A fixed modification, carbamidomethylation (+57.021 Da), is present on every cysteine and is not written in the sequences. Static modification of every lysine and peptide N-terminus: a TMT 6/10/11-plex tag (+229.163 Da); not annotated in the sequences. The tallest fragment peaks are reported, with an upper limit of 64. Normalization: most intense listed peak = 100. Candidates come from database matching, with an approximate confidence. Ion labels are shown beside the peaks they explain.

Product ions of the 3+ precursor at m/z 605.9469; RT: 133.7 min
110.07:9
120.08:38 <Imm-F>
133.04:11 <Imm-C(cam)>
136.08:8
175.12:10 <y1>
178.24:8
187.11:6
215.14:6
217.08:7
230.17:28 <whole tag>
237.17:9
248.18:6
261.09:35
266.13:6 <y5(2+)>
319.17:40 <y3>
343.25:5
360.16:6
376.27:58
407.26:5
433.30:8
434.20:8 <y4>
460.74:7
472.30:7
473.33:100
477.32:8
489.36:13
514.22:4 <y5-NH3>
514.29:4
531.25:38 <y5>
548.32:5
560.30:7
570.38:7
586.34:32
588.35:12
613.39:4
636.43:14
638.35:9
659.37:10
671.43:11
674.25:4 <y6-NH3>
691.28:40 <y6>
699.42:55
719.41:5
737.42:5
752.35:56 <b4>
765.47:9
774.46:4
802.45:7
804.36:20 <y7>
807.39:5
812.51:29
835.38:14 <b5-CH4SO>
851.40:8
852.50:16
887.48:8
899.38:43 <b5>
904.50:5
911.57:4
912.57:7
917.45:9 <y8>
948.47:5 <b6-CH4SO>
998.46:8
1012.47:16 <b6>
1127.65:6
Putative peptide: MEDFM[Oxidation]LLCPDGSR 0.98
Calculated mass: 1814.8204 Da
Error: -0.9 ppm
Intensity explained: 39%
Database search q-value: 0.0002
Source protein: Serotransferrin (TF, A0ABI7XZV6)
Protein positions: 585-597
Species: Felis catus

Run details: The sample comes from Felis catus. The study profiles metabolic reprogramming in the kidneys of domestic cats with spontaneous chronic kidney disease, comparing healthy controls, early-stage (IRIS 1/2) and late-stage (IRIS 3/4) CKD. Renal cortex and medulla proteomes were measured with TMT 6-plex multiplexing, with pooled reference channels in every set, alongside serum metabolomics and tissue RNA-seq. Sample details: material: kidney cortex. Proteolytic enzyme: trypsin. Which instrument? Orbitrap Fusion Lumos.